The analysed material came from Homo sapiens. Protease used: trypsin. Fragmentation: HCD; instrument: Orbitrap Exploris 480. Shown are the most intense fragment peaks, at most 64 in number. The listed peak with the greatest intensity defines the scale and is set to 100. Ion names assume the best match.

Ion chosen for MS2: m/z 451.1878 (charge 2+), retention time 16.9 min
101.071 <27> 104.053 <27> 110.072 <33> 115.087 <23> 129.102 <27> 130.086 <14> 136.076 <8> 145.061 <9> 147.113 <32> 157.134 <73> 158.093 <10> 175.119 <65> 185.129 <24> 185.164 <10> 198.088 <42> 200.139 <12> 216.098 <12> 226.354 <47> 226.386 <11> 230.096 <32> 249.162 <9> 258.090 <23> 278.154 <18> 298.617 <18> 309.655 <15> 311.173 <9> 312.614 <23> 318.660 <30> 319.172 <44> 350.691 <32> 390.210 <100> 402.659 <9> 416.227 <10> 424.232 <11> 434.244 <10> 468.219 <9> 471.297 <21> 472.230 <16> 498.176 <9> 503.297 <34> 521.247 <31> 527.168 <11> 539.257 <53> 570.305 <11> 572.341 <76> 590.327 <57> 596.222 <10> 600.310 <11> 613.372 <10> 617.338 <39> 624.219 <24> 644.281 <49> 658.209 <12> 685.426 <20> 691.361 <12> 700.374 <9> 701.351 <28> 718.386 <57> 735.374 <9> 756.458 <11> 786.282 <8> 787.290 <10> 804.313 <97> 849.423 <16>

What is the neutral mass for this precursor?
Neutral mass: 900.361 Da; formula: (m/z − 1.00728) × 2.

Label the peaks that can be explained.
147.11 [y1], 278.15 [y2], 472.23 [y4], 644.28 [y6], 804.31 [y7], 402.66 [y7(2+)], 258.09 [b2], 624.22 [b6], 312.61 [b6(2+)], 129.10 [y1-H2O], 130.09 [y1-NH3], 787.29 [y7-NH3], 230.10 [a2], 596.22 [a6], 104.05 [imm(M)], 110.07 [imm(H)]

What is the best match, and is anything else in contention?
PC[Carbamidomethyl]GDGHMK 98%

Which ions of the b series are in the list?
b2 and b6.

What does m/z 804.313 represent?
The peak at m/z 804.313 is the ion y7, which here means the last 7 residues (CGDGHMK), charge 1+.

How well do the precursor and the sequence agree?
We calculate m/z 451.1864, so the error is +3.1 ppm.

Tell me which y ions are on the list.
y1, y2, y4, y6 and y7.